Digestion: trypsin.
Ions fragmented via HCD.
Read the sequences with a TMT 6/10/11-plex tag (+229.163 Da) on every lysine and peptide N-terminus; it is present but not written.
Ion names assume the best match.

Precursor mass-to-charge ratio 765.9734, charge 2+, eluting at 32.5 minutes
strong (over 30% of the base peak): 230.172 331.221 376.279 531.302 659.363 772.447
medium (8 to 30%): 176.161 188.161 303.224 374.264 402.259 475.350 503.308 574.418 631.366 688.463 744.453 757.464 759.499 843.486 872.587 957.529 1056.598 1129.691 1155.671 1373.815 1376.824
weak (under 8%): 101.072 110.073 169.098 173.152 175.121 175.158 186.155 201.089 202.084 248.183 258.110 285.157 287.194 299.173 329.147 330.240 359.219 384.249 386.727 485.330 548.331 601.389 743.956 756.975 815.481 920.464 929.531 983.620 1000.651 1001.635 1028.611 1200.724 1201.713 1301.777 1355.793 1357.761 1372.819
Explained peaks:
376.28,y1
475.35,y2
574.42,y3
688.46,y4
759.50,y5
872.59,y6
1000.65,y7
1129.69,y8
1200.72,y9
331.22,b1
402.26,b2
531.30,b3
659.36,b4
772.45,b5
843.49,b6
957.53,b7
1056.60,b8
1155.67,b9
983.62,y7-NH3
384.25,b2-H2O
303.22,a1
374.26,a2
503.31,a3
631.37,a4
744.45,a5
929.53,a7
756.98,precursor-H2O++
757.46,precursor-NH3++
201.09,int(AE)
258.11,int(EQ)
285.16,int(ANV)
299.17,int(LAN)
329.15,int(AEQ)
101.07,imm Q
230.17,tag ion
Interpretation: TAEQLANVVK
P(correct): 99%
PTMs: only the fixed ones | Elemental formula: C62[13C]8H121N15[15N]2O20 | Calculated monoisotopic mass: 1529.9183 Da | Mass error: +9.1 ppm | Matched intensity: 82% | Bond coverage: 9 of 9 | Order not fixed by the main ion series: none